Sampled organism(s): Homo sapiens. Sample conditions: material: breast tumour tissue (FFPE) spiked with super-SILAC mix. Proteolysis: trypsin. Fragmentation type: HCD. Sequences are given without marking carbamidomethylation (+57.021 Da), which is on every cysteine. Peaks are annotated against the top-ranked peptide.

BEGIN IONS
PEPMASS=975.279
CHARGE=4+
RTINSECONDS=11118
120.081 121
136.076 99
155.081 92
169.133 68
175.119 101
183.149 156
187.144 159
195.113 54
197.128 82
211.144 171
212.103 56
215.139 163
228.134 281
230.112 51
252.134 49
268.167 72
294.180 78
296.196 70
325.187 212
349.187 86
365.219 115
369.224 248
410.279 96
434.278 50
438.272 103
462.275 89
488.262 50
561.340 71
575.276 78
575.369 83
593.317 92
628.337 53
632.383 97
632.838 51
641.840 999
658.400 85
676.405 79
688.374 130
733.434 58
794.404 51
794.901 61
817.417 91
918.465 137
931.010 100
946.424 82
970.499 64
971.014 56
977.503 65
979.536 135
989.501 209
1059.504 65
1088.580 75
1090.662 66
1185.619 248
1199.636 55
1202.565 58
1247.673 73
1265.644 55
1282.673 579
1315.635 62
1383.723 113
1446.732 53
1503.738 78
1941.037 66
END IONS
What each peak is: 175.119: y1 +R, 488.262: y4 +QNA, 688.374: y6 +LS, 817.417: y7 +E, 918.465: y8 +T, 989.501: y9 +A, 1088.580: y10 +V, 1185.619: y11 +P, 593.317: y11++, 1282.673: y12 +P, 641.840: y12++, 1383.723: y13 +T, 931.010: y18++, 979.536: y19++ +P, 228.134: b2 +IN, 325.187: b3 +P, 438.272: b4 +L, 1941.037: b20, 971.014: b20++, 1265.644: y12-NH3, 632.838: y12-H2O++, 410.279: a4, 155.081: internal PG, 169.133: internal PV-CO, 183.149: internal PL-CO, 187.144: internal LT-CO, 195.113: internal PP, 197.128: internal PV, 211.144: internal PL, 212.103: internal NP, 215.139: internal LT, 230.112: internal GTA, 252.134: internal GPP, 268.167: internal LPG, 294.180: internal PPV, 349.187: internal GPPP, 365.219: internal PLPG, 462.275: internal PPPGL, 120.081: immonium F
Candidates, best first:
1. INPLPGGRNFSGTASTSLLGPPPGLLTPPVATELSQNAR (highly likely, 90%)
Modified residues: none
Theoretical neutral mass: 3897.0748 Da
Share of listed intensity explained: 75%
Backbone bonds with an ion: 15 of 38
Protein: Cell cycle and apoptosis regulator protein 2 (CCAR2, Q8N163)
Residues: 9-47
Residues the ladder does not order: I1-N2, P5-G20, P22-L26, L34-S35, Q36-A38